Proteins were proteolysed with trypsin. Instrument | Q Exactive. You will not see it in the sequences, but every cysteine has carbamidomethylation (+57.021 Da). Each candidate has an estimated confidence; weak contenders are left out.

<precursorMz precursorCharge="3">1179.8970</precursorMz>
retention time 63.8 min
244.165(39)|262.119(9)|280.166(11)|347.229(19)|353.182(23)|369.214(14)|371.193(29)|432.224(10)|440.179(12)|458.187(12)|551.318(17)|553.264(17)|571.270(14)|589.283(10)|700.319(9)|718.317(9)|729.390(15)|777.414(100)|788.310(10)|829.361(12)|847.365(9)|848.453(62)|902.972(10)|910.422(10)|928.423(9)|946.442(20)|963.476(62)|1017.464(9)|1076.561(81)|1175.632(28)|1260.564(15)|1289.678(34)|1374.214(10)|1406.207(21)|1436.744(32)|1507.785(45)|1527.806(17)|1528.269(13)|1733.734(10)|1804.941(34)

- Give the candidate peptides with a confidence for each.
  EASSTIEEVANEGGEETPTVAFNVLDAPEGFTVK
Est. probability: 99%
Could also be: none close

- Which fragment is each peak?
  {"y7": 777.414, "y10": 1076.561, "y8": 848.453, "y9": 963.476, "y14": 1507.785, "y12": 1289.678, "y17": 1804.941, "y13": 1436.744, "y11": 1175.632, "b9": 946.442, "y3": 347.229, "y5": 551.318, "b12": 1260.564, "internal PTVA": 369.214, "b6-H2O": 571.270, "b5-H2O": 458.187, "b8-H2O": 829.361, "internal VAFN": 432.224, "b6": 589.283, "y17^2+": 902.972, "b17": 1733.734, "internal FN": 262.119, "b9-H2O": 928.423, "b8": 847.365, "b7": 718.317, "b10": 1017.464, "b7-H2O": 700.319}

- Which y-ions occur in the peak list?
  y3, y5, y7, y8, y9, y10, y11, y12, y13, y14 and y17.

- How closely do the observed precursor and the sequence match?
  By calculation the m/z is 1179.8967, which means an error of +0.3 ppm.